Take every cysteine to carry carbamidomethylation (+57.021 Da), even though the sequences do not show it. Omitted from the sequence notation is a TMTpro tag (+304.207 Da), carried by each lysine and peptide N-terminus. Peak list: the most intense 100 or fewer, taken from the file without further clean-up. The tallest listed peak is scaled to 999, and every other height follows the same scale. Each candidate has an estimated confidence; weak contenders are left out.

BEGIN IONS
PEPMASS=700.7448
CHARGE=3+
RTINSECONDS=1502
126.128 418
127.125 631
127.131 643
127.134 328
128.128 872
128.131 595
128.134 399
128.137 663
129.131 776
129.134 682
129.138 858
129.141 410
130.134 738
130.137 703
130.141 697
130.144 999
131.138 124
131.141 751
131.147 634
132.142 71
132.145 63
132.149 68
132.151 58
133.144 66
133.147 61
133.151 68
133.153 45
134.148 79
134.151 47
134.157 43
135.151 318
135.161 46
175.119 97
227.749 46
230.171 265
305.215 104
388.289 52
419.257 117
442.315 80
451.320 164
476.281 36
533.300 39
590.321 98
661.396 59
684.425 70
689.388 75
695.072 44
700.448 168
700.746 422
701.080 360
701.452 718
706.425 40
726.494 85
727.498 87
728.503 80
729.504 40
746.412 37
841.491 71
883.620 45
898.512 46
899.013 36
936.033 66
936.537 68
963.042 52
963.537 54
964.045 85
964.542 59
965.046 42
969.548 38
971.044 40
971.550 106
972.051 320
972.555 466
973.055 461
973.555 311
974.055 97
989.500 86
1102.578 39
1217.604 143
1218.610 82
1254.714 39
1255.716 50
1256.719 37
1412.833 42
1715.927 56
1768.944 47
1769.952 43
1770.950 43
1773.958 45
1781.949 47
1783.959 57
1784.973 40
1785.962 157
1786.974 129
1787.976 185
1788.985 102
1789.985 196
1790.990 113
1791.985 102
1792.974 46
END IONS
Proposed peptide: NGGGVGGGELDKK
Assignment confidence: 0.99
Modified residues: only the fixed ones | Elemental formula: C72[13C]21H157N19[15N]6O28 | Error: -1.5 ppm | Matched intensity: 73% | Cleavages seen: 10 of 12 | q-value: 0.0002 | Protein: Zinc finger protein 703 (ZNF703, Q9H7S9) | Protein's organism: Homo sapiens | Order taken from the database: G7-E9
Ions assigned: tag reporter (130.144), tag reporter (128.128), tag reporter (129.138), tag reporter (129.131), tag reporter (131.141), tag reporter (130.134), tag reporter (130.137), tag reporter (130.141), tag reporter (129.134), tag reporter (128.137), tag reporter (127.131), tag reporter (131.147), tag reporter (127.125), tag reporter (128.131), precursor+++ (700.746), tag reporter (126.128), tag reporter (129.141), tag reporter (128.134), precursor+++ M+1 (701.080), tag reporter (127.134), tag reporter (135.151), y1+ (451.320), b11+ (1217.604), tag reporter (131.138), b1+ (419.257), intact tag (305.215), b4+ (590.321), b9+ (989.500), b11+ M+1 (1218.610), y2++ (442.315), tag reporter (134.148), b5+ (689.388), tag reporter (132.142), y12++ (841.491), tag reporter (133.151), tag reporter (132.149), tag reporter (133.144), tag reporter (132.145), tag reporter (133.147), a5+ (661.396), tag reporter (132.151), tag reporter (134.151), tag reporter (135.161), y2+ (883.620), tag reporter (133.153), precursor-NH3+++ (695.072), tag reporter (134.157), y8++ (706.425), b10+ (1102.578), b3+ (533.300), b6+ (746.412), b2+ (476.281)

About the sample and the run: The specimen is from Homo sapiens. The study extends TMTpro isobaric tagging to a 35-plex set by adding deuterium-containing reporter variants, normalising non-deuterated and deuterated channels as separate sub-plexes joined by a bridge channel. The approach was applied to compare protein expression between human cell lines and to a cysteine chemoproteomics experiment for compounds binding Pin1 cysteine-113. Cell lysis in 8 M urea/EPPS, reduction (TCEP), alkylation (iodoacetamide), chloroform-methanol precipitation, Lys-C/trypsin digestion, TMTpro/TMTproD labelling with bridge channel, pooling, Sep-Pak desalting; Orbitrap Exploris 480 / Eclipse LC-MS/MS. Sample details: material: cells. Enzymatic digestion was performed using trypsin. Dissociation method: HCD.